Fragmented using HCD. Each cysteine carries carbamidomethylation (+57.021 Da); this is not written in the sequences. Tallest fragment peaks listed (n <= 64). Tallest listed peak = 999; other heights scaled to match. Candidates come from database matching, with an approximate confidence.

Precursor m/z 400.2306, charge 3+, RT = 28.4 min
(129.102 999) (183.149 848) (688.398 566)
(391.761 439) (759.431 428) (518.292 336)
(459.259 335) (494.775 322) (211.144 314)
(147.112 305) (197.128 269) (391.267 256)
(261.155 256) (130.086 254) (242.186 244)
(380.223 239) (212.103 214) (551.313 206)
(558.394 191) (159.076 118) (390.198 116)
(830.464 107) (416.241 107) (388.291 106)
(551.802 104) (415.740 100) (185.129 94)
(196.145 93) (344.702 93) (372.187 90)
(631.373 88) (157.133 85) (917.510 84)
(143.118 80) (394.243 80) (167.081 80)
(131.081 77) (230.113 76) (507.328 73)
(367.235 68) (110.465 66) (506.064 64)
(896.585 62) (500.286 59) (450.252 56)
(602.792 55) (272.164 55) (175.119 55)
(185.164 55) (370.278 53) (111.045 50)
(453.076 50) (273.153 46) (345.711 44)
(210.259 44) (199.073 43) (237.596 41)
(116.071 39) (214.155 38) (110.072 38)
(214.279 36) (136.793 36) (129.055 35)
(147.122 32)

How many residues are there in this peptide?
Residues: 13.

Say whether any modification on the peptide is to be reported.
No modification to report.

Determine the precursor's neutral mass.
Result 1197.670 Da; calc: (m/z − 1.00728) × 3.

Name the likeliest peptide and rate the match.
PLASAAGLKEGGK
Probability: 99%

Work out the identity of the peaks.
{"y1-H2O": 129.102, "y1-NH3": 130.086, "y3(2+)": 131.081, "y1": 147.112, "int(LA-CO)": 157.133, "int(AS)": 159.076, "a2": 183.149, "int(LA)": 185.129, "b2": 211.144, "int(ASA-H2O)": 212.103, "int(ASA)": 230.113, "int(LK)": 242.186, "y3": 261.155, "y7(2+)": 344.702, "y4-H2O": 372.187, "y8(2+)": 380.223, "y4": 390.198, "y9(2+)": 415.740, "y9(2+) iso1": 416.241, "y10-H2O(2+)": 450.252, "y10(2+)": 459.259, "y11(2+)": 494.775, "y5-H2O": 500.286, "y5": 518.292, "y12(2+)": 551.313, "y6": 631.373, "y7": 688.398, "y8": 759.431, "y9": 830.464, "y10": 917.510}